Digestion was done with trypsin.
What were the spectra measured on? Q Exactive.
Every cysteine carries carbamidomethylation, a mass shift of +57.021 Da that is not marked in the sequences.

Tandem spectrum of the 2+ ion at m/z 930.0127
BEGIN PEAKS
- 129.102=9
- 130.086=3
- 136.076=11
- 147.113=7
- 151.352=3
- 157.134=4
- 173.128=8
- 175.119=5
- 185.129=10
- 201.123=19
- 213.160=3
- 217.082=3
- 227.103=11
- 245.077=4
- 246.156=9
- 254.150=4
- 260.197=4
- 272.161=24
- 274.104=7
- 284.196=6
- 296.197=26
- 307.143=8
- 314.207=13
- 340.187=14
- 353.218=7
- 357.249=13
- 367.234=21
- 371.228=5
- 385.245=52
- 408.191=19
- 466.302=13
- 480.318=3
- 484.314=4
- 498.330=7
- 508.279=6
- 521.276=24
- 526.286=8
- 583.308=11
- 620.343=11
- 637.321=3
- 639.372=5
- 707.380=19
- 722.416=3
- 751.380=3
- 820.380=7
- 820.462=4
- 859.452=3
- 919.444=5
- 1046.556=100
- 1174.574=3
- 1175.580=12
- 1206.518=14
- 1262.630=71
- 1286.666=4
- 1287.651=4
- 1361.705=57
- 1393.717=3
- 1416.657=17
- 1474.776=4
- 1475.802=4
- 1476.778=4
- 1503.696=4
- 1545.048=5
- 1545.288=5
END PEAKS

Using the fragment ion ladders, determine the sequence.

The neutral mass calculated from the precursor m/z 930.0127 and charge 2+ is 1858.011 Da.

y-ion ladder, read starting at the C-terminus, from H2O plus a proton (19.018):
y1 147.113: +128.095 = K
y2 307.143: +160.030 = C(+57.02)
y3 408.191: +101.048 = T
y4 521.276: +113.085 = L/I
y5 620.343: +99.067 = V
y6 707.380: +87.037 = S
y7 820.462: +113.082 = L/I
y9 1046.556: +226.094 = a gap, perhaps E + P
y11 1262.630: +216.074 = a gap, perhaps D + T, or E + S
y12 1361.705: +99.075 = V
y13 1474.776: +113.071 = L/I
What is left from the last y ion to MH+: 384.24 = a gap of unknown composition

Series: b; read from: N-terminus; start: a proton (1.007):
b2 201.123: +200.116 = a gap, perhaps L/I + S, or T + V
b3 314.207: +113.084 = L/I
b4 385.245: +71.038 = A
b5 498.330: +113.085 = L/I

The steps fix (200.116 Da)LALV(216.074 Da)(226.094 Da)LSVLTCK, where a mass stands for residues that they leave open. L = Leu or Ile.

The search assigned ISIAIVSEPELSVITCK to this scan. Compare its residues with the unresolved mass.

Gap 200.116 -> IS (200.116)
Gap 216.074 -> SE (216.075)
Gap 226.094 -> PE (226.095)
Whole peptide: calculated 1858.012 Da, measured 1858.011.

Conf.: 99%
Fragment assignments: 129.10 y1-H2O | 130.09 y1-NH3 | 147.11 y1 | 157.13 internal-IA-CO | 173.13 a2 | 185.13 internal-IA | 201.12 b2 | 213.16 internal-IV | 217.08 internal-SE | 227.10 internal-EP | 254.15 internal-SIA-H2O | 272.16 internal-SIA | 284.20 internal-AIV | 296.20 b3-H2O | 307.14 y2 | 314.21 b3 | 340.19 internal-PEL | 357.25 a4 | 367.23 b4-H2O | 371.23 internal-AIVS | 385.25 b4 | 408.19 y3 | 480.32 b5-H2O | 498.33 b5 | 521.28 y4 | 526.29 internal-PELSV | 620.34 y5 | 639.37 internal-PELSVI | 707.38 y6 | 820.46 y7 | 1046.56 y9 | 1262.63 y11 | 1361.71 y12 | 1474.78 y13